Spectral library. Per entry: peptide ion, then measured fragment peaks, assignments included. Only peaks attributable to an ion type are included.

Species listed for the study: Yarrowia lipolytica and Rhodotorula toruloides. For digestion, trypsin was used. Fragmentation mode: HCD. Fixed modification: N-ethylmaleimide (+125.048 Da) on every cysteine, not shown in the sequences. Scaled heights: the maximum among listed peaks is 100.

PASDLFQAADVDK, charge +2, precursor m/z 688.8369
BEGIN PEAKS
120.0794 ... 28 <immonium F>;
129.1012 ... 16 <y1-H2O+>;
141.1007 ... 43 <a2+>;
147.1115 ... 29 <y1+>;
159.0755 ... 11 <AS internal>;
169.0959 ... 48 <b2+>;
256.1279 ... 21 <b3+>;
262.1396 ... 24 <y2+>;
286.1385 ... 12 <ADV internal>;
361.2118 ... 16 <y3+>;
371.1537 ... 38 <b4+>;
456.2416 ... 19 <a5+>;
476.2301 ... 10 <y4+>;
484.2396 ... 19 <b5+>;
547.2725 ... 17 <y5+>;
618.3065 ... 36 <y6+>;
679.8356 ... 35 <parent-H2O++>;
729.3317 ... 14 <y7-NH3+>;
746.3635 ... 34 <y7+>;
830.4133 ... 11 <b8+>;
893.4325 ... 88 <y8+>;
1006.5276 ... 28 <y9+>;
1016.4561 ... 18 <b10+>;
1121.5300 ... 36 <y10+>;
1208.5785 ... 100 <y11+>;
1279.6119 ... 61 <y12+>
END PEAKS
Confidence in the match: 99%